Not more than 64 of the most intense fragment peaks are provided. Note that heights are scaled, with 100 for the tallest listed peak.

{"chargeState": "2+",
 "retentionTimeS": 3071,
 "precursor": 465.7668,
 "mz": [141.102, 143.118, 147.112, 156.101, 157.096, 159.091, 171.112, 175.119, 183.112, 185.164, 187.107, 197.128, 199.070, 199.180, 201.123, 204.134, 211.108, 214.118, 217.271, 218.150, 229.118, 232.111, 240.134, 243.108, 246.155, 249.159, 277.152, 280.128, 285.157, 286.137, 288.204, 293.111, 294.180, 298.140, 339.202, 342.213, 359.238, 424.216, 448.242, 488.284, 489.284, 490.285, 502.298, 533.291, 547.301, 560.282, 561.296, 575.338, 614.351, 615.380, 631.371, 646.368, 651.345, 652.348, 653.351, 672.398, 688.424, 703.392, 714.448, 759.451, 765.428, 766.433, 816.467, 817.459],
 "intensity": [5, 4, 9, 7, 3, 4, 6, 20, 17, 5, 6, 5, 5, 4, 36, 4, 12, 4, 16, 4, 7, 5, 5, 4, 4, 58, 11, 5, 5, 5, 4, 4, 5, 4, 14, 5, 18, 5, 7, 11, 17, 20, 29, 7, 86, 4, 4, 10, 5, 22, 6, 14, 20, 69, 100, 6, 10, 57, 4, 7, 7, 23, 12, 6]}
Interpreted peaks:
147.112  y(1) +K
575.338  y(5)
688.424  y(6) +I
243.108  b(2) +NQ
Rank 1: NQIDISLK 75%

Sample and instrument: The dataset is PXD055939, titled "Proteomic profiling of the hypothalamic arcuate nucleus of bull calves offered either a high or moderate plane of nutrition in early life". Sample origin: Bos taurus. Recorded for this sample: material: hypothalamic arcuate nucleus. Protein cleavage by trypsin. Fragmentation: HCD; instrument: Q Exactive HF.